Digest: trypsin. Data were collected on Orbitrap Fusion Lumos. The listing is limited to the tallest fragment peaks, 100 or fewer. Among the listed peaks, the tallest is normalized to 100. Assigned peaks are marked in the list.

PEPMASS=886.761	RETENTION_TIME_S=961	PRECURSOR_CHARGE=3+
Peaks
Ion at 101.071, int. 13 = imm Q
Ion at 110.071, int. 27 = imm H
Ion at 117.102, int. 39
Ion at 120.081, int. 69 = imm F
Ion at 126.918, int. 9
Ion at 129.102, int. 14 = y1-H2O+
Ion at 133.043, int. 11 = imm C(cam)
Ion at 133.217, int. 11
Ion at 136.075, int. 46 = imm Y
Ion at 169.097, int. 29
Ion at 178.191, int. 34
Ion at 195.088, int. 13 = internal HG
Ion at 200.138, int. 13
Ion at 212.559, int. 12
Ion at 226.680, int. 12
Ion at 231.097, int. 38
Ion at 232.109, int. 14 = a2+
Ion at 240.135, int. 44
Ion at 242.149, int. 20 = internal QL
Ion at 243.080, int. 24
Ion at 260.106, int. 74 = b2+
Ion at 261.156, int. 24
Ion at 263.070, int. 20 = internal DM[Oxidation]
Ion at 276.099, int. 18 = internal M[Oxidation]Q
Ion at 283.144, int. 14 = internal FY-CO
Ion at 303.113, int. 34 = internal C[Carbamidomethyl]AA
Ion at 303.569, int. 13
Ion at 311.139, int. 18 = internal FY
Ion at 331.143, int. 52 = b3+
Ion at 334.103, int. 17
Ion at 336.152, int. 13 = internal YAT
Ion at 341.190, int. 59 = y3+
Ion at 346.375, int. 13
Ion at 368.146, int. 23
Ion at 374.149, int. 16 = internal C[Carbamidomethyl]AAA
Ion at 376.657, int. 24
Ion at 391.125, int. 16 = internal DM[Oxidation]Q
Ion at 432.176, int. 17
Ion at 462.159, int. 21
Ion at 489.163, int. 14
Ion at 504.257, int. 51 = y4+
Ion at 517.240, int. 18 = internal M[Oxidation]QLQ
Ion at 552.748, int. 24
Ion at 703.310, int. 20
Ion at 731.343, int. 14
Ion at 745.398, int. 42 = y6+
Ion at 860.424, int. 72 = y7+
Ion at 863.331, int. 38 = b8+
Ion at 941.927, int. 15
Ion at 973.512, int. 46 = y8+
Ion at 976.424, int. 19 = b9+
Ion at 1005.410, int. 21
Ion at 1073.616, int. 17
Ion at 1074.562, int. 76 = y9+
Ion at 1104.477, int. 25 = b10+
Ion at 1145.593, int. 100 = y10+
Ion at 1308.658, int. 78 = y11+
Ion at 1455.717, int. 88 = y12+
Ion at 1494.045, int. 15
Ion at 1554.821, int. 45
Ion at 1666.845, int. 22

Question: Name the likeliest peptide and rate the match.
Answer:
#1 VC[Carbamidomethyl]AAADM[Oxidation]QLQVFYATLDQIYHGK - 0.99

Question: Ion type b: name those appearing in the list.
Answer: b2, b3, b8, b9 and b10.

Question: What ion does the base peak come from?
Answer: m/z: 1145.593 | Ion: y10+ | Description: the last 10 residues (ATLDQIYHGK), charge 1+